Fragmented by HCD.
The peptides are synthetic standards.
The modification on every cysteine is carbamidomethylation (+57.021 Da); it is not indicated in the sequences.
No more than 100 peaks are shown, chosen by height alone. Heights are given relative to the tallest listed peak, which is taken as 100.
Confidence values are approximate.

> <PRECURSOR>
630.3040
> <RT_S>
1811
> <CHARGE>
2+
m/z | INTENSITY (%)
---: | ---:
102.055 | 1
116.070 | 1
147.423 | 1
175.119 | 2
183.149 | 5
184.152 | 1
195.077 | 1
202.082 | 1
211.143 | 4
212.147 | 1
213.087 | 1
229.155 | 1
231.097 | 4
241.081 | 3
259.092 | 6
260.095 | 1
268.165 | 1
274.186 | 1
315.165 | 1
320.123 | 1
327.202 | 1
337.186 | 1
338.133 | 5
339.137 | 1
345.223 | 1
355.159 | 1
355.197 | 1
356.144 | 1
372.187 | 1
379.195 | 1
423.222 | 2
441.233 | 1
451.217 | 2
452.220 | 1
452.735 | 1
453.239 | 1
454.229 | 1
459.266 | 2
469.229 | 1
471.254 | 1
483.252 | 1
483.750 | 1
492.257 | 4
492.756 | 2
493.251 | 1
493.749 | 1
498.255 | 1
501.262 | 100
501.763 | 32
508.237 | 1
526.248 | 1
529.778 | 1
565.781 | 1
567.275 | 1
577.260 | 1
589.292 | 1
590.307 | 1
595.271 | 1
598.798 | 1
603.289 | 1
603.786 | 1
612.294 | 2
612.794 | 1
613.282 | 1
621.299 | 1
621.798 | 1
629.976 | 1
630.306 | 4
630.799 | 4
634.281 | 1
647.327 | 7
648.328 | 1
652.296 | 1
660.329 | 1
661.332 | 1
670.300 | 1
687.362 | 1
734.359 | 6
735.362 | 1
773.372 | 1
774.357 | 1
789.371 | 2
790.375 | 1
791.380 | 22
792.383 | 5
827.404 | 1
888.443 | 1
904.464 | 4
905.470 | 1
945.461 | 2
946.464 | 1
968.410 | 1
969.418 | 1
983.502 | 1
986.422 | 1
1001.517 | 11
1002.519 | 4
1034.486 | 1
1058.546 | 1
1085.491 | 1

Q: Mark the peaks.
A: {"175.119": "y1 +R", "274.186": "y2 +V", "345.223": "y3 +A", "459.266": "y4 +N", "590.307": "y5 +M", "647.327": "y6 +G", "734.359": "y7 +S", "791.380": "y8 +G", "904.464": "y9 +L", "452.735": "y9++", "1001.517": "y10 +P", "501.262": "y10++", "565.781": "y11++ +E", "259.092": "b2 +EE", "356.144": "b3 +P", "469.229": "b4 +L", "526.248": "b5 +G", "613.282": "b6 +S", "670.300": "b7 +G", "986.422": "b10 +MNA", "1085.491": "b11 +V", "773.372": "y8-H2O", "774.357": "y8-NH3", "983.502": "y10-H2O", "492.257": "y10-H2O++", "241.081": "b2-H2O", "338.133": "b3-H2O", "451.217": "b4-H2O", "508.237": "b5-H2O", "595.271": "b6-H2O", "652.296": "b7-H2O", "968.410": "b10-H2O", "102.055": "a1", "231.097": "a2", "441.233": "a4", "498.255": "a5", "621.299": "precursor-H2O++", "630.306": "precursor++", "183.149": "int PL-CO", "202.082": "int GSG", "211.143": "int PL", "268.165": "int PLG", "315.165": "int LGSG", "355.197": "int PLGS", "184.152": "int PL-CO iso1", "212.147": "int PL iso1", "260.095": "b2 iso1", "339.137": "b3-H2O iso1", "452.220": "b4-H2O iso1", "453.239": "y9++ iso1", "492.756": "y10-H2O++ iso1", "501.763": "y10++ iso1", "621.798": "precursor-H2O++ iso1", "648.328": "y6 iso1", "735.362": "y7 iso1", "792.383": "y8 iso1", "905.470": "y9 iso1", "969.418": "b10-H2O iso1", "1002.519": "y10 iso1"}

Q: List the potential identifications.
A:
- EEPLGSGMNAVR, probability 0.99

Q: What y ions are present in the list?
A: y1, y2, y3, y4, y5, y6, y7, y8, y9, y10 and y11.

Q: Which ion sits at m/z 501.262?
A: The signal at m/z 501.262 is annotated y10++: the last 10 residues (PLGSGMNAVR), charge 2+.

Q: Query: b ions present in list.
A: b2, b3, b4, b5, b6, b7, b10 and b11.